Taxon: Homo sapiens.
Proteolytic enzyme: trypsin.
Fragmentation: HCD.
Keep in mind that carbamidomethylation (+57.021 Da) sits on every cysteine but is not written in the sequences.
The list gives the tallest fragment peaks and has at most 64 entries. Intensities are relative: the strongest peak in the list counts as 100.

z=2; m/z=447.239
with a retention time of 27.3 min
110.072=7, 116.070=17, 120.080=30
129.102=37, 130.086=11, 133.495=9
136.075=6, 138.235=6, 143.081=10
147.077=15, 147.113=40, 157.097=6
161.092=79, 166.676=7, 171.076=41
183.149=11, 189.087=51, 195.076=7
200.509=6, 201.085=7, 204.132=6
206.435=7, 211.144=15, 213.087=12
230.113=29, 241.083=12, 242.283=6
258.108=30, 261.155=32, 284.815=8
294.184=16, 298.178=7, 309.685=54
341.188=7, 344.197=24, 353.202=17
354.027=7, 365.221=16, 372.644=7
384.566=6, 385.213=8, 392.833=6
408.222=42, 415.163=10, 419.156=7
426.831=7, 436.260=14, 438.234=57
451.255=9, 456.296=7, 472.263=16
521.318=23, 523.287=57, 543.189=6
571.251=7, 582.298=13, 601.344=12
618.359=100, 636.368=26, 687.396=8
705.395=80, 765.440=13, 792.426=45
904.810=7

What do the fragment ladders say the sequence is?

In neutral form, the 2+ precursor at m/z 447.239 has a mass of 892.463 Da.

y ions in order from the C-terminus, measured from water plus a proton (19.018):
y1 147.113: +128.095 = K
y2 261.155: +114.042 = N
y3 408.222: +147.067 = F
y4 521.318: +113.096 = L/I
y5 618.359: +97.041 = P
y6 705.395: +87.036 = S
y7 792.426: +87.031 = S
Between the last y ion and the whole peptide (MH+): 101.04 = T

The match is the peptide TSSPLFNK. Its calculated mass is 892.465 Da. The masses do not tell L from I, so that choice is not read from the ladders.

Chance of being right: 99%
Matched peaks:
* 618.359 = y5
* 705.395 = y6
* 161.092 = a2
* 438.234 = parent-H2O++
* 309.685 = y5++
* 189.087 = b2
* 792.426 = y7
* 408.222 = y3
* 171.076 = b2-H2O
* 147.113 = y1
* 129.102 = y1-H2O
* 261.155 = y2
* 258.108 = b3-H2O
* 120.080 = imm. F
* 344.197 = y6-H2O++
* 521.318 = y4
* 353.202 = y6++
* 211.144 = internal PL
* 601.344 = y5-NH3
* 183.149 = internal PL-CO
* 130.086 = y1-NH3
* 298.178 = internal SPL